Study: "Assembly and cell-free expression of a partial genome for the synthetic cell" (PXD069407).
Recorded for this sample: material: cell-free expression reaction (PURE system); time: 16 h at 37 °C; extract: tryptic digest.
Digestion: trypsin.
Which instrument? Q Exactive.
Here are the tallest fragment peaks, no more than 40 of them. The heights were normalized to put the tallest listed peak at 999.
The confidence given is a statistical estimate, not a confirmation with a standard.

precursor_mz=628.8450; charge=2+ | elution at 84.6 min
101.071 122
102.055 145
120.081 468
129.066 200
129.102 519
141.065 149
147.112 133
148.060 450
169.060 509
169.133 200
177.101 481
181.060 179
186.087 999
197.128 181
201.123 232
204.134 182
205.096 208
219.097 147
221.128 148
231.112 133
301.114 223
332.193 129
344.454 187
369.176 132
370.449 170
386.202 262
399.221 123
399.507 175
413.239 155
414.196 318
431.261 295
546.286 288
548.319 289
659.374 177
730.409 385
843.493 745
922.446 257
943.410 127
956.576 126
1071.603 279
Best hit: GQDIIALDVQGK
Assignment confidence: secure
Could also be: n/a
Modified residues: none
Monoisotopic mass: 1255.6772 Da
Error: -1.4 ppm
Precursor neutral mass: 1255.675 Da
Peak identities: imm Q 101.071, y1-H2O 129.102, y1 147.112, b2-NH3 169.060, b2 186.087, y2 204.134, b3 301.114, y3 332.193, a4 386.202, int ALDV 399.221, int DIIA 413.239, b4 414.196, y4 431.261, y5 546.286, y6 659.374, y7 730.409, y8 843.493, y9 956.576, y10 1071.603